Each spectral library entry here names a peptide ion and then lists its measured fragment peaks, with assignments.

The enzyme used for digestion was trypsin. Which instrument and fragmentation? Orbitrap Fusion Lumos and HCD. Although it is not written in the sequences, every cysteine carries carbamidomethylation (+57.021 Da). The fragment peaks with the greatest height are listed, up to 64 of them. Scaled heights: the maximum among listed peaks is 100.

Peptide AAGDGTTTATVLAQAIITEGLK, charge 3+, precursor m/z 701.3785
199.1791	11
200.1019	20 b3
212.1017	16
237.1219	9
244.1642	26
246.1800	12
249.1584	20
271.1383	9 int(AQA)
310.1131	14
313.1855	11 int(LAQ)
317.2168	23 y3
415.1856	23
430.1867	16
446.2589	17 y4
464.7197	31
473.7253	9
477.7819	17 y9-H2O++
489.7222	20
491.2137	29
503.7201	40
507.1882	20
530.2668	22
541.2701	11
545.2381	11
547.3062	53 y5
547.7549	14
568.2324	13
577.2372	73
605.2683	25
620.2760	11
629.2783	9
636.2580	10
647.2859	17
657.2815	10 b8-H2O
660.3895	79 y6
686.7990	19
687.2985	22
718.3501	15
722.3177	15
728.3180	15 b9-H2O
773.4723	88 y7
786.3584	10
811.3546	13
817.4402	9
822.8552	10
829.3646	48 b10-H2O
836.3722	12
844.5089	100 y8
847.3777	17 b10
898.3870	22
910.4206	18
916.3989	14
928.4316	39 b11-H2O
946.4426	29 b11
955.5410	29 y9-NH3
960.4506	9
972.5665	64 y9
1011.4719	15
1041.5137	10 b12-H2O
1043.6028	70 y10
1059.5250	10 b12
1094.4973	10
1153.4650	15
1156.6865	37 y11
Estimated confidence: 99%